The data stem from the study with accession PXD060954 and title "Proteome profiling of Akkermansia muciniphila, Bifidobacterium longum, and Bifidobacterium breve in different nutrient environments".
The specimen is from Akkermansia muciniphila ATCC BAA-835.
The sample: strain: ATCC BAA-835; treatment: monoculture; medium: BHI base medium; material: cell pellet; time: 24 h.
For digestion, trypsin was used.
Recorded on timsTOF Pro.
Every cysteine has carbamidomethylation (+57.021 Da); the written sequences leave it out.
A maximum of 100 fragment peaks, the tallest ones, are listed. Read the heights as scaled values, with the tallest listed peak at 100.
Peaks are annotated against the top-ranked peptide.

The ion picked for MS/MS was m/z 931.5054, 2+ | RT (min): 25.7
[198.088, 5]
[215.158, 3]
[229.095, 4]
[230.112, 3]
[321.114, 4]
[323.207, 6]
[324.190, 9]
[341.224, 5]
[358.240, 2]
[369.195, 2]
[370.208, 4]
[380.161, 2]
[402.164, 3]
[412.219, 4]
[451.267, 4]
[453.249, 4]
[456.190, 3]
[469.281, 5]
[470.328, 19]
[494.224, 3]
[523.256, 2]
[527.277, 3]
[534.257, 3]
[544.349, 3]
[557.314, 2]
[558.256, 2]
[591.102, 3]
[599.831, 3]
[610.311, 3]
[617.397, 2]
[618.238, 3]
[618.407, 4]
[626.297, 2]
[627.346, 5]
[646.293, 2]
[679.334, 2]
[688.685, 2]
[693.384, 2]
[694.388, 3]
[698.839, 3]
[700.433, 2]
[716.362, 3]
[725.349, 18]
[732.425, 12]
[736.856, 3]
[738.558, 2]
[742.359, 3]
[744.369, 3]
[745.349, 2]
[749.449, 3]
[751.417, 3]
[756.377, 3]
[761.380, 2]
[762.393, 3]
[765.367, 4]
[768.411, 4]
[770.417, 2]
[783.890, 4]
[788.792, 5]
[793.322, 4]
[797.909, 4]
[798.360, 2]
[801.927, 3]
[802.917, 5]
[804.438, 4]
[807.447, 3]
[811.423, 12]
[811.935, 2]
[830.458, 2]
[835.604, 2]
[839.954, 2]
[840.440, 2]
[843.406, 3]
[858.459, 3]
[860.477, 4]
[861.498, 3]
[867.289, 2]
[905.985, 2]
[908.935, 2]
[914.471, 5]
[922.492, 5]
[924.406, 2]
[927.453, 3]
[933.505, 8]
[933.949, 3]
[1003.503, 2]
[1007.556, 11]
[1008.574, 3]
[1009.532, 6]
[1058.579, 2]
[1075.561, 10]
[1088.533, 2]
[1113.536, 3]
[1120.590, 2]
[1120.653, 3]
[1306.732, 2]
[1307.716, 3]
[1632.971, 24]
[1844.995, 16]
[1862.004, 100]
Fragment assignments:
1862.004,p
470.328,y4
725.349,b7-NH3
732.425,y6
1007.556,y8
324.190,b3-NH3
323.207,b3-H2O
469.281,b4
627.346,b6
341.224,b3
922.492,p-H2O++
860.477,y7
451.267,b4-H2O
858.459,y15-H2O++
801.927,y14-H2O++
610.311,b6-NH3
1113.536,b10-NH3
402.164,QSAD internal
742.359,b7
1120.653,y9
617.397,y5
Best candidate: QIVQSADLFQDFPIIK
Posterior probability: 99%
Chemical formula: C87H136N20O25; Error: -1.2 ppm; Cleavages seen: 9 of 15; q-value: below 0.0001; Protein: Uncharacterized protein (Amuc_2153, B2UPT3); Species: Akkermansia muciniphila; Observed mass: 1860.996 Da; Order not fixed by the main ion series: Q1-V3, S5-A6, P13-K16